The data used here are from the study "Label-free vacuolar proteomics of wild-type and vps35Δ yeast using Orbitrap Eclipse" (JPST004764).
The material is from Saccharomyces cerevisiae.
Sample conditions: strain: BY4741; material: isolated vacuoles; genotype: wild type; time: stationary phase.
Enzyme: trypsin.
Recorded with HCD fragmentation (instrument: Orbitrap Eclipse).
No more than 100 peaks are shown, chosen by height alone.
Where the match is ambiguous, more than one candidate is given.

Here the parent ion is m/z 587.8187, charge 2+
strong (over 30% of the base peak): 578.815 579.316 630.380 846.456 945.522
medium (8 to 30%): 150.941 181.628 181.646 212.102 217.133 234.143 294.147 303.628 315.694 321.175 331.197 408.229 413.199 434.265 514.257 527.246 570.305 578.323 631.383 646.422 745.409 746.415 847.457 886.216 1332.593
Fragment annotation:
- 212.10: b2-H2O
- 234.14: y2
- 315.69: y6(2+)
- 321.18: y3
- 413.20: b4-NH3
- 434.27: y4
- 527.25: b5-H2O
- 578.82: precursor-H2O(2+)
- 579.32: precursor-H2O(2+) M+1
- 630.38: y6
- 631.38: y6 M+1
- 745.41: y7
- 746.42: y7 M+1
- 846.46: y8
- 847.46: y8 M+1
- 945.52: y9
Matches:
1. QTVTDPVLSSK (99%)
Modified residues: none
Elemental formula: C50H87N13O19
Explained intensity: 72%
Cleavages seen: 7 of 10
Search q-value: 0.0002
Precursor neutral mass: 1173.623 Da
Termini: one end was not made by the enzyme